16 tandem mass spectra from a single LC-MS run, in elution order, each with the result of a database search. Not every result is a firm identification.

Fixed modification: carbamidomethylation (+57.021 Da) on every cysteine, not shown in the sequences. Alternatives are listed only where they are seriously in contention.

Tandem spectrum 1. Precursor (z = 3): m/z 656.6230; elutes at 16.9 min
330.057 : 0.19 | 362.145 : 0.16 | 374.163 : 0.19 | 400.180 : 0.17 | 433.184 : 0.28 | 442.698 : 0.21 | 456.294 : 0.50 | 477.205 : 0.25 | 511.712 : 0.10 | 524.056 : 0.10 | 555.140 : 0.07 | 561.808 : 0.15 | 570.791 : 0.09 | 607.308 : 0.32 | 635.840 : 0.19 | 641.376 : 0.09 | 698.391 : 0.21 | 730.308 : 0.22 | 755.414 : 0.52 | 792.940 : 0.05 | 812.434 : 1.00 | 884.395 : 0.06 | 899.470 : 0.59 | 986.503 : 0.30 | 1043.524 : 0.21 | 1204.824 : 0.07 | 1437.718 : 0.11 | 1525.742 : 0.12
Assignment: SHHAPMS[Phospho]PGSSGGGGQPLAR (tentative); alternatively S[Phospho]HHAPMSPGSSGGGGQPLAR (speculative)
Localization is not certain.
Assigned peaks (first sequence): 456.29 (y4); 641.38 (y6); 698.39 (y7); 755.41 (y8); 812.43 (y9); 899.47 (y10); 986.50 (y11); 1043.52 (y12); 570.79 (y13++); 730.31 (b7-H3PO4); 884.40 (b9-H3PO4); 442.70 (b9-H3PO4++)

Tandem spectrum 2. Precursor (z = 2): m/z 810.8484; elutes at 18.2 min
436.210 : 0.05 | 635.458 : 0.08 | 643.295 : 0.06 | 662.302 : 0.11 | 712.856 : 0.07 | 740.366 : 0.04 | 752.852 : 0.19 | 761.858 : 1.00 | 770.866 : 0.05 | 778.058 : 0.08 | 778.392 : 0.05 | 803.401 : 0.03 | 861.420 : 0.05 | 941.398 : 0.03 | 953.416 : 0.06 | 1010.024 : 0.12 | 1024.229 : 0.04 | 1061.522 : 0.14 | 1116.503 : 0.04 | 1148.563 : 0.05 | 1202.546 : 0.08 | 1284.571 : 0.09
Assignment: ASS[Phospho]RVSGSFPEDSSK (speculative); alternatively AS[Phospho]SRVSGSFPEDSSK (speculative); alternatively ASSRVS[Phospho]GSFPEDSSK (speculative); alternatively ASSRVSGS[Phospho]FPEDSSK (speculative)
Localization is not certain.
Assigned peaks (first sequence): 436.21 (y4); 662.30 (y6); 953.42 (y9); 861.42 (b9-H3PO4); 941.40 (b9-H2O); 1202.55 (b12-H3PO4); 761.86 (parent-H3PO4++)

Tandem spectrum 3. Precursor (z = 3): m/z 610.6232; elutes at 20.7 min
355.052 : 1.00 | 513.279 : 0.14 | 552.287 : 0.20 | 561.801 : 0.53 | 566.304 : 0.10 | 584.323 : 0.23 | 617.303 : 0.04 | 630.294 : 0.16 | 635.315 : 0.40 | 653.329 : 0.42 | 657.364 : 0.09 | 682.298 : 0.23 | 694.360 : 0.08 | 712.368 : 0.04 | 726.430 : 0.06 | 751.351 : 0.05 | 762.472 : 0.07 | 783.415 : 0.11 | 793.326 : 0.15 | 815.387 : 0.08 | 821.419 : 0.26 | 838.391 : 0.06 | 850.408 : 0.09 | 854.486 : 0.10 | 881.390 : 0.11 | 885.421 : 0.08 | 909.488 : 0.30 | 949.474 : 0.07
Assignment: SPAGPAATPAQAQAAST[Phospho]PR (tentative); alternatively SPAGPAATPAQAQAAS[Phospho]TPR (speculative)
Localization is not certain.
Assigned peaks (first sequence): 682.30 (y6); 881.39 (y8); 552.29 (b7); 653.33 (b8); 821.42 (b10); 949.47 (b11); 513.28 (y5-H3PO4); 584.32 (y6-H3PO4); 712.37 (y7-H3PO4); 793.33 (y7-NH3); 783.42 (y8-H3PO4); 635.32 (b8-H2O)

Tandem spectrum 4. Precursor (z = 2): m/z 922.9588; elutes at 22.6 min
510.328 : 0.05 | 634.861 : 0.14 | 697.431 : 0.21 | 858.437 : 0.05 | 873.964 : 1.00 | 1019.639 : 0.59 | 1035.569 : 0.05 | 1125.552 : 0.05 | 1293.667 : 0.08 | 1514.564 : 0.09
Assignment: VGMADANS[Phospho]PPKPLSKPR (tentative)
Assigned peaks: 697.43 (y6); 1019.64 (y9); 510.33 (y9++); 873.96 (parent-H3PO4++)

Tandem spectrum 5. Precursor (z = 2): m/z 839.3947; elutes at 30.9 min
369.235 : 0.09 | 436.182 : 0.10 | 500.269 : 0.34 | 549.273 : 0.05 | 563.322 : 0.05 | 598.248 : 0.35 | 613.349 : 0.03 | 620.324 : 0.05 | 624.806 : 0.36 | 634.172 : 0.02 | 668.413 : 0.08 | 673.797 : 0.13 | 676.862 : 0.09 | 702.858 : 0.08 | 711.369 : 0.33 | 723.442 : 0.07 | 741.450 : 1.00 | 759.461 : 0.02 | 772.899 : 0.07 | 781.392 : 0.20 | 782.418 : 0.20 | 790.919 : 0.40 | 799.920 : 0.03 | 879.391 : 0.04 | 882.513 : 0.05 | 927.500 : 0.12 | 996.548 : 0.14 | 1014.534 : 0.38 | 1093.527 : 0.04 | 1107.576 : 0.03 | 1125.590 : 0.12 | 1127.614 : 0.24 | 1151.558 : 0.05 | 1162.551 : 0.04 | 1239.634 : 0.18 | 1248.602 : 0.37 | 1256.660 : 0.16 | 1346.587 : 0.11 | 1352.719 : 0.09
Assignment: ASS[Phospho]LNENVDHSALLK (good); alternatively AS[Phospho]SLNENVDHSALLK (speculative)
Localization is not certain.
Assigned peaks (first sequence): 668.41 (y6); 882.51 (y8); 996.55 (y9); 1125.59 (y10); 1239.63 (y11); 620.32 (y11++); 1352.72 (y12); 676.86 (y12++); 1107.58 (y10-H2O); 711.37 (y13-H3PO4++)

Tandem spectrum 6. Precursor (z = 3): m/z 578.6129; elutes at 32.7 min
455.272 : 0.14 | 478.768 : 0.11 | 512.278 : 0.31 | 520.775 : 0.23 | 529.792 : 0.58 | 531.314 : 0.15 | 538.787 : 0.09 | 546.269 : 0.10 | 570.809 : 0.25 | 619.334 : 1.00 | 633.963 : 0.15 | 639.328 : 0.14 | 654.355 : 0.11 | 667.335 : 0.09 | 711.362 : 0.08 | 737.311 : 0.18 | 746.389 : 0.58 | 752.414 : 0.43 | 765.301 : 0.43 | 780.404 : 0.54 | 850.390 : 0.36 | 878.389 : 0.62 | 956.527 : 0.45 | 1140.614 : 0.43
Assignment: TLS[Phospho]DPPSPLPHGPPNK (fair); alternatively T[Phospho]LSDPPSPLPHGPPNK (speculative)
Localization is not certain.
Assigned peaks (first sequence): 512.28 (y5); 746.39 (y7); 956.53 (y9); 478.77 (y9++); 1140.61 (y11); 570.81 (y11++); 619.33 (y12++); 711.36 (y14-H3PO4++)

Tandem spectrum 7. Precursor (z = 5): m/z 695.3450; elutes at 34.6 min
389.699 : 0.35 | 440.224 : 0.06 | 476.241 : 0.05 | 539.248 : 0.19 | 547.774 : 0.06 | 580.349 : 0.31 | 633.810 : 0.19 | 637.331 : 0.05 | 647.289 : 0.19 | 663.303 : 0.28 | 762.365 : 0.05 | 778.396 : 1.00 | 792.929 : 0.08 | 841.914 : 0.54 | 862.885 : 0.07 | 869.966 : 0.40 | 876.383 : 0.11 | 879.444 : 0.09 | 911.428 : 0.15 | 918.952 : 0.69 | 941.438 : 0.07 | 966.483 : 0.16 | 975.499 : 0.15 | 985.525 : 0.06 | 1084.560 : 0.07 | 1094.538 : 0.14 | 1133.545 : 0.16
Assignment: LLRQS[Phospho]PPLPGREEEPGLGDSGIQSTPGSGHAPR (good)
Assigned peaks: 778.40 (y8); 389.70 (y8++); 879.44 (y9); 440.22 (y9++); 966.48 (y10); 1094.54 (y11); 547.77 (y11++); 762.37 (y16++); 985.53 (b8); 841.91 (b14++); 918.95 (b16++); 975.50 (b17++); 1133.55 (b21++); 539.25 (y11-NH3++); 580.35 (b5-H3PO4); 792.93 (b14-H3PO4++); 869.97 (b16-H3PO4++); 1084.56 (b21-H3PO4++)

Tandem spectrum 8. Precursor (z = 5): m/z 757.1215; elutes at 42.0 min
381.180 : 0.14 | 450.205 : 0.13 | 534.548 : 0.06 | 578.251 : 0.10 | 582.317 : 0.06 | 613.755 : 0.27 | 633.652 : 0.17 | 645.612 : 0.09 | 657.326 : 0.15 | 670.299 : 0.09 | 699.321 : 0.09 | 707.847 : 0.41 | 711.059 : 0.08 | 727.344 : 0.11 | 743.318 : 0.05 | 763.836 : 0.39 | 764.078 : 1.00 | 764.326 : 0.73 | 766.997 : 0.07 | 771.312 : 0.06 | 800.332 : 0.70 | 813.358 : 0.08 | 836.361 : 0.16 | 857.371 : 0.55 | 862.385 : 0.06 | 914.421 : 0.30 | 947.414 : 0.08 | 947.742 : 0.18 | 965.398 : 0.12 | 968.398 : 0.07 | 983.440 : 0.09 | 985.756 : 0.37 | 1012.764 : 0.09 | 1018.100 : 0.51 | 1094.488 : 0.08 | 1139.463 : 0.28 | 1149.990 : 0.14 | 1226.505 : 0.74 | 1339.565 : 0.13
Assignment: QSVTS[Phospho]FPDADAFHHQVHDDDLLSSSEEECKDR (speculative); alternatively QS[Phospho]VTSFPDADAFHHQVHDDDLLSSSEEECKDR (speculative); alternatively QSVT[Phospho]SFPDADAFHHQVHDDDLLSSSEEECKDR (speculative)
Localization is not certain.
Assigned peaks (first sequence): 836.36 (y6); 965.40 (y7); 1139.46 (y9); 1226.51 (y10); 613.76 (y10++); 1339.57 (y11); 670.30 (y11++); 645.61 (y16+++); 1149.99 (y19++); 767.00 (y19+++); 947.41 (y24+++); 985.76 (y25+++); 1018.10 (y26+++); 947.74 (y24+++ 13C)

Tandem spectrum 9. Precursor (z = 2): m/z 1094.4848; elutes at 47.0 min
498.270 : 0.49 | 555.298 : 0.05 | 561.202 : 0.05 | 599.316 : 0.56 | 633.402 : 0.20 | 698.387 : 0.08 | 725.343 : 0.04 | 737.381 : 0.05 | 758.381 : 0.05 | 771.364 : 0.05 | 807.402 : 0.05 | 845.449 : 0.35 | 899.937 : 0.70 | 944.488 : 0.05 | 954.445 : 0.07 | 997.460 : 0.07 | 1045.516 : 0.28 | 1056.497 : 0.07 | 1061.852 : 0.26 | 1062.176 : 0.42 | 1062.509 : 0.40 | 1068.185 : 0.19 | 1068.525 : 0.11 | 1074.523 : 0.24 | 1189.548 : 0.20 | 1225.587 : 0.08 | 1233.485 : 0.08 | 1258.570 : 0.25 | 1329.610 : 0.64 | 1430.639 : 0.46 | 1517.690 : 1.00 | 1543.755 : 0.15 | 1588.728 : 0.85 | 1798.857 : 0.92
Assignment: YQPLASTAS[Phospho]DNDFVTPEPR (firm)
Assigned peaks: 498.27 (y4); 599.32 (y5); 698.39 (y6); 845.45 (y7); 1074.52 (y9); 1189.55 (y10); 1056.50 (y9-H2O); 1258.57 (y11-H3PO4); 1329.61 (y12-H3PO4); 1430.64 (y13-H3PO4); 1517.69 (y14-H3PO4); 1588.73 (y15-H3PO4); 1798.86 (y17-H3PO4); 899.94 (y17-H3PO4++); 555.30 (b5-H2O)

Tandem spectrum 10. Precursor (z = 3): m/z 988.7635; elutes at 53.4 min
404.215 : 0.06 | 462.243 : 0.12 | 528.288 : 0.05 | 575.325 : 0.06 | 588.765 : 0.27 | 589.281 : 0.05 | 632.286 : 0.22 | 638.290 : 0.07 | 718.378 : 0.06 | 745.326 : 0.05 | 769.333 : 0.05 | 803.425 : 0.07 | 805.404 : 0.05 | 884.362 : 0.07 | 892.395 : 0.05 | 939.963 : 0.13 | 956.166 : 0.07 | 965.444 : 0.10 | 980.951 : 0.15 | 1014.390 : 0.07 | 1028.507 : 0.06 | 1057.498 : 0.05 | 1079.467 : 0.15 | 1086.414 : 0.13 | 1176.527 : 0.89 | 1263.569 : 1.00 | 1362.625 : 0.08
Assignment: GIQYIDLSS[Phospho]DSEDVVSPNCSNTVQEK (speculative); alternatively GIQYIDLS[Phospho]SDSEDVVSPNCSNTVQEK (speculative); alternatively GIQYIDLSSDS[Phospho]EDVVSPNCSNTVQEK (speculative)
Localization is not certain.
Assigned peaks (first sequence): 404.22 (y3); 718.38 (y6); 805.40 (y7); 965.44 (y8); 1079.47 (y9); 1176.53 (y10); 588.77 (y10++); 1263.57 (y11); 632.29 (y11++); 1362.63 (y12); 462.24 (b4); 575.33 (b5); 803.43 (b7)

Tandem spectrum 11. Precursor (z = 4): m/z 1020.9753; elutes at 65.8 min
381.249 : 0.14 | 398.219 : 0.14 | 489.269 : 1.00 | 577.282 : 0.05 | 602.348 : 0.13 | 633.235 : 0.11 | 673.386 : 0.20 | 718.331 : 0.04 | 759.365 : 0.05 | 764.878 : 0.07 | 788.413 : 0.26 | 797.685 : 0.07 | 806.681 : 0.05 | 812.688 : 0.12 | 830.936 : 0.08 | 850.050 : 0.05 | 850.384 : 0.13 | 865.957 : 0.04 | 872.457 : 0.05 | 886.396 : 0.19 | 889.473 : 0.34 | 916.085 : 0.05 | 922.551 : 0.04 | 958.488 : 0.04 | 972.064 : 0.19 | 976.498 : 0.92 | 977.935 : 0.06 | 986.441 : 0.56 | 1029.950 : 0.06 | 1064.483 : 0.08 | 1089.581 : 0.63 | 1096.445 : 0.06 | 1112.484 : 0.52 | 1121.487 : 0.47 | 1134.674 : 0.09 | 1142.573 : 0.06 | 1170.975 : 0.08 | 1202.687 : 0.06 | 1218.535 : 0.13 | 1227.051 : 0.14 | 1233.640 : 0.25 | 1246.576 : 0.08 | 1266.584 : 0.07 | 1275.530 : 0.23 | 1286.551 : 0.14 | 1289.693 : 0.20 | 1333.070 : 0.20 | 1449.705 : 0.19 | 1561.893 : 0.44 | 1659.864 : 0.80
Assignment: FHINWEDNTEKLEDAESS[Phospho]NPNLQSLLSTDALPSASK (tentative); alternatively FHINWEDNTEKLEDAES[Phospho]SNPNLQSLLSTDALPSASK (speculative)
Localization is not certain.
Assigned peaks (first sequence): 489.27 (y5); 602.35 (y6); 673.39 (y7); 788.41 (y8); 889.47 (y9); 976.50 (y10); 1089.58 (y11); 1202.69 (y12); 1289.69 (y13); 398.22 (b3); 1286.55 (b10); 886.40 (b14++); 986.44 (b16++); 1029.95 (b17++); 958.49 (y10-H2O); 977.94 (b16-NH3++); 1064.48 (b18-H3PO4++); 1121.49 (b19-H3PO4++); 1227.05 (b21-H3PO4++)

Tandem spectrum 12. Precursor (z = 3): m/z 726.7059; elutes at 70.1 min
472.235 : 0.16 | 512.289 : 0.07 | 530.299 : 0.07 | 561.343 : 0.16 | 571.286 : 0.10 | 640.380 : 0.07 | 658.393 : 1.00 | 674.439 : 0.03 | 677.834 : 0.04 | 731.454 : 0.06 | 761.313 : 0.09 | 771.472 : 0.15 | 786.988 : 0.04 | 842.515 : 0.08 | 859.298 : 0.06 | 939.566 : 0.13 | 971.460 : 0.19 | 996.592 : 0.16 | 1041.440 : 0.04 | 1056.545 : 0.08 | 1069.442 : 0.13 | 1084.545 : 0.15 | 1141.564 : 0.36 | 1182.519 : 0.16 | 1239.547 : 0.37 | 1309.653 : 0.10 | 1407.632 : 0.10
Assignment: [Gln->pyro-Glu]-QDDS[Phospho]PPRPIIGPALPPGFIK (good)
Assigned peaks: 561.34 (y5); 658.39 (y6); 771.47 (y7); 842.52 (y8); 939.57 (y9); 996.59 (y10); 786.99 (y15++); 859.30 (b7); 1069.44 (b9); 1182.52 (b10); 1239.55 (b11); 1407.63 (b13); 761.31 (b7-H3PO4); 971.46 (b9-H3PO4); 1084.55 (b10-H3PO4); 1141.56 (b11-H3PO4); 571.29 (b11-H3PO4++); 1309.65 (b13-H3PO4); 1041.44 (a9); 512.29 (int. PPGFI); 674.44 (int. PPRPII)

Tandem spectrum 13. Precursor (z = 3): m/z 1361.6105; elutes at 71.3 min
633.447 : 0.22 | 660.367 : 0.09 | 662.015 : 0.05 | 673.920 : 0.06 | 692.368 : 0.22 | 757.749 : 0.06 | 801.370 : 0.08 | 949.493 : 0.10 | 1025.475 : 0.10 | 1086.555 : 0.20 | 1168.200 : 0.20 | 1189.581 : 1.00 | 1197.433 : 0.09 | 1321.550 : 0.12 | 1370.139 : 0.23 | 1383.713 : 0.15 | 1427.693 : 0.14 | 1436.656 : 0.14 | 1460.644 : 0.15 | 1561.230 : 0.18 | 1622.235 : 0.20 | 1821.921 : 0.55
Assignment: QAQSS[Phospho]PPWSYDQSYPSYLSQMTSPSIHSTTPLSSTR (tentative); alternatively QAQS[Phospho]SPPWSYDQSYPSYLSQMTSPSIHSTTPLSSTR (speculative)
Localization is not certain.
Assigned peaks (first sequence): 660.37 (y6); 949.49 (y9); 1086.56 (y10); 1383.71 (y13); 692.37 (y13++); 1189.58 (y22++); 1561.23 (y28++); 1370.14 (y25-NH3++)

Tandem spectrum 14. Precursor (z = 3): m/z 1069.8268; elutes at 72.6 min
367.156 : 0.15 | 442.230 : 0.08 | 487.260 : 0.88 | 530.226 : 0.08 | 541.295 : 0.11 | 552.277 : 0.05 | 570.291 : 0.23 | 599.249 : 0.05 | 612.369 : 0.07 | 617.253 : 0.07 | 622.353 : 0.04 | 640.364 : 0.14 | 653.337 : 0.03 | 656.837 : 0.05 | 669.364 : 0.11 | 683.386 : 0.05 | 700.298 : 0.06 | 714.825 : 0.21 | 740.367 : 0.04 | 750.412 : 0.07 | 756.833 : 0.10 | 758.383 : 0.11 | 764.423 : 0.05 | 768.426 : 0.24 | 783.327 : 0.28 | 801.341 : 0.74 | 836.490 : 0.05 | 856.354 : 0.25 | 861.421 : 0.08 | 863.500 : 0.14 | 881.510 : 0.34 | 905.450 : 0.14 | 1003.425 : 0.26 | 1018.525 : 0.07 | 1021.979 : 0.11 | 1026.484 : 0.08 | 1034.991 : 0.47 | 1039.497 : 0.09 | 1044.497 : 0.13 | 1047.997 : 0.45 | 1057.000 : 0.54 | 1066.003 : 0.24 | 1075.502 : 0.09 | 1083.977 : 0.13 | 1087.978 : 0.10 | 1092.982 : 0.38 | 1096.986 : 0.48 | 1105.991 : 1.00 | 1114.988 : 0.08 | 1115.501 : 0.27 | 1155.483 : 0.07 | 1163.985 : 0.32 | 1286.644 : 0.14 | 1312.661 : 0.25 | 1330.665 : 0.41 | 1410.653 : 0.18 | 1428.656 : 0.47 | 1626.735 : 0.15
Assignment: VVLGDGVQLPPGDYSTT[Phospho]PGGTLFSTT[Phospho]PGGTR (speculative); alternatively VVLGDGVQLPPGDYS[Phospho]TTPGGTLFSTT[Phospho]PGGTR (speculative); alternatively VVLGDGVQLPPGDYSTT[Phospho]PGGTLFS[Phospho]TTPGGTR (speculative); alternatively VVLGDGVQLPPGDYS[Phospho]TTPGGTLFS[Phospho]TTPGGTR (speculative)
Localization is not certain.
Assigned peaks (first sequence): 487.26 (y5); 856.35 (y8); 1003.43 (y9); 1428.66 (y14); 714.83 (y14++); 1163.99 (y22++); 541.30 (b6); 640.36 (b7); 768.43 (b8); 881.51 (b9); 570.29 (y6-H3PO4); 758.38 (y8-H3PO4); 905.45 (y9-H3PO4); 1018.53 (y10-H3PO4); 1330.67 (y14-H3PO4); 1410.65 (y14-H2O); 1114.99 (y22-H3PO4++); 1155.48 (y22-NH3++); 622.35 (b7-H2O); 750.41 (b8-H2O); 863.50 (b9-H2O); 612.37 (a7); 530.23 (int. PPGDY); 617.25 (int. PPGDYS)

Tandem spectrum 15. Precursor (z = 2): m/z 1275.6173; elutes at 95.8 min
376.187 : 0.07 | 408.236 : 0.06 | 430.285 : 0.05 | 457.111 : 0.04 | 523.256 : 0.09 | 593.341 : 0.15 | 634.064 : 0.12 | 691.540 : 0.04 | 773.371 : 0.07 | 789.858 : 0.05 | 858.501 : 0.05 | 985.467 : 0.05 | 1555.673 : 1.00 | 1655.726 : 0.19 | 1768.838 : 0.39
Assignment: FDLFFILVDECNEVTDYAIAR (good)
Assigned peaks: 593.34 (y5); 1555.67 (y13); 376.19 (b3); 523.26 (b4)

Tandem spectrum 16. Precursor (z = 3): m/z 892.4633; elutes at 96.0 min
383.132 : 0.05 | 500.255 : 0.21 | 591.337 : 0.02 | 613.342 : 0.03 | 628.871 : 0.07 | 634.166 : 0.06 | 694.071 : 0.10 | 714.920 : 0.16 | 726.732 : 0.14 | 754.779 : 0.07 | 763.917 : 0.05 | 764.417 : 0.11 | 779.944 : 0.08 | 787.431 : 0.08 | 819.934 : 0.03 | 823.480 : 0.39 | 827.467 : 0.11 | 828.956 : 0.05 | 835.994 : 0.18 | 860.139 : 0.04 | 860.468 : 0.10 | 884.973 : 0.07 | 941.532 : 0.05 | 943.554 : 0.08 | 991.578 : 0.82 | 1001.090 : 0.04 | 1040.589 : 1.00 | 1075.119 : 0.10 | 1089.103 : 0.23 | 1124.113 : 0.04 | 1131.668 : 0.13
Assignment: AFLS[Phospho]PPTLLEGPLRLS[Phospho]PLLPGGGGR (good)
Assigned peaks: 500.26 (y6); 613.34 (y7); 823.48 (y9); 763.92 (y15++); 884.97 (y17++); 941.53 (y18++); 1040.59 (y20++); 1089.10 (y21++); 714.92 (y15-H3PO4++); 819.93 (y16-NH3++); 835.99 (y17-H3PO4++); 991.58 (y20-H3PO4++)

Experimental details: The sample is from Homo sapiens. This study builds and validates an enrichment method, Response Marker Enrichment Analysis, for inferring the effects of drugs on cancer cells from proteomics data. In this phosphoproteomics set, three acute myeloid leukaemia cell lines (P31/FUJ, MV4-11, HL-60) were treated with cytarabine for 2, 6 or 24 hours or left as controls, in triplicate, to build compound activity marker signatures. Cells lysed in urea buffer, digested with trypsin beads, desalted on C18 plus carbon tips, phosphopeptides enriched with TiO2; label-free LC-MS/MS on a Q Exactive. Conditions of this sample: strain: MV4-11; material: acute myeloid leukaemia cell line cells; health: acute myeloid leukaemia; extract: phosphopeptide enrichment (TiO2). The protein sample was treated with trypsin for digestion. These spectra were measured on Q Exactive.